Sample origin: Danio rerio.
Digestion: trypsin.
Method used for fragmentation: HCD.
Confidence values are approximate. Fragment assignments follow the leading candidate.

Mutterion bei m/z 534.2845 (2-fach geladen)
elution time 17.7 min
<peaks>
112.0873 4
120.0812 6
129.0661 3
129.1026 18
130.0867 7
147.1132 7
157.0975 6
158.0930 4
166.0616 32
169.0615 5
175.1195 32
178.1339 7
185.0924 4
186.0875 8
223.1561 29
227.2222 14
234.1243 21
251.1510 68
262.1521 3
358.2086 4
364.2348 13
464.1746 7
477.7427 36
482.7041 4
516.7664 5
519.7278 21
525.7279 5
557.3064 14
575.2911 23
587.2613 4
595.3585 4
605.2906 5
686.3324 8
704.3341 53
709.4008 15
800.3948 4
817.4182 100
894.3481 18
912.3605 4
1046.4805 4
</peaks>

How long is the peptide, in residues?
9 amino acid residues.

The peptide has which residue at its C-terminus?
Arginine, R.

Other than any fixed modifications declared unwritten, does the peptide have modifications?
None to report.

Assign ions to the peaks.
112.09 imm(R-NH3)
158.09 y1-NH3
175.12 y1
186.09 int(GQ)
223.16 a2
251.15 b2
262.15 y2
364.23 b3
477.74 y8++
575.29 y5
704.33 y6
800.39 y7-NH3
817.42 y7

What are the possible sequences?
1) LHLEGQQSR 0.99

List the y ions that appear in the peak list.
y1, y2, y5, y6, y7 and y8.

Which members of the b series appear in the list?
b2 and b3.